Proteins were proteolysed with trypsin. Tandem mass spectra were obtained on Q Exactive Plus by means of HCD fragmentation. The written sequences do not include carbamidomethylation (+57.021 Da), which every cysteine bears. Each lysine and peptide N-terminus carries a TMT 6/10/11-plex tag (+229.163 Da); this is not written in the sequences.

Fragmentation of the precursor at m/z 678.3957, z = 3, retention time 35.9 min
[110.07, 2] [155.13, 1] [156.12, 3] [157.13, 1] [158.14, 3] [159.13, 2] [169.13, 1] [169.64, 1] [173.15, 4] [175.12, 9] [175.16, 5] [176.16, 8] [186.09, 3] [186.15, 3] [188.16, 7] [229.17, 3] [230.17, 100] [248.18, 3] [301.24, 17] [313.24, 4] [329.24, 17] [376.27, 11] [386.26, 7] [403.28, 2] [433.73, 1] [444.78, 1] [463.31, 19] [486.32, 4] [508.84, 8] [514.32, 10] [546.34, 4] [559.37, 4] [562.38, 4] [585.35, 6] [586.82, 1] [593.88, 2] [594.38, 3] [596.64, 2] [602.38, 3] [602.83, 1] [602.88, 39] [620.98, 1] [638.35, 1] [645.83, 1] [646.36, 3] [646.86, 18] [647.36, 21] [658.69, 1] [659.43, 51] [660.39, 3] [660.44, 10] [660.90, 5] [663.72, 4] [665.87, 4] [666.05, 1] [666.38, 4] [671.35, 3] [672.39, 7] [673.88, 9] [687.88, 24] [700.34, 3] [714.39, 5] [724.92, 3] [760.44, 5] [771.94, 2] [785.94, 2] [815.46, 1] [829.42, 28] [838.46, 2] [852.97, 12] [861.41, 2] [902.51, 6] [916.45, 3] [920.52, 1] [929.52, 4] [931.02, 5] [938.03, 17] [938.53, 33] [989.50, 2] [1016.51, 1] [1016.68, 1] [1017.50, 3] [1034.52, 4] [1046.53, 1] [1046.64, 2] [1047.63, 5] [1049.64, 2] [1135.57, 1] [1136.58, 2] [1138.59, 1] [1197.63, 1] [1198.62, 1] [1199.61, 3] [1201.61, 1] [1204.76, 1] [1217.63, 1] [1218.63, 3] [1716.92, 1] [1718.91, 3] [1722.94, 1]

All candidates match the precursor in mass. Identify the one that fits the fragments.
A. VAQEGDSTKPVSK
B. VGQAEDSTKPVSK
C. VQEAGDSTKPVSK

Answer: B
Number of matched b and y ions: 18 for A, 22 for B and 18 for C.

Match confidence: 0.99
Fragment matches:
| m/z | ion |
|---|---|
| 186.09 | GQ internal |
| 230.17 | tag ion |
| 301.24 | a1 |
| 329.24 | b1 |
| 376.27 | y1 |
| 386.26 | b2 |
| 463.31 | y2 |
| 486.32 | a3 |
| 508.84 | y5(2+) |
| 514.32 | b3 |
| 546.34 | STK internal |
| 559.37 | y6(2+) |
| 562.38 | y3 |
| 585.35 | b4 |
| 593.88 | y7-H2O(2+) |
| 594.38 | y7-H2O(2+) isotope |
| 602.88 | y7(2+) |
| 659.43 | y4 |
| 672.39 | p-H2O(3+) |
| 687.88 | b9(2+) |
| 714.39 | b5 |
| 724.92 | y9(2+) |
| 760.44 | y10(2+) |
| 785.94 | b11(2+) |
| 815.46 | y11-H2O(2+) |
| 829.42 | b6 |
| 852.97 | y12(2+) |
| 916.45 | b7 |
| 989.50 | a8 |
| 1016.68 | y5 |
| 1017.50 | b8 |
| 1204.76 | y7 |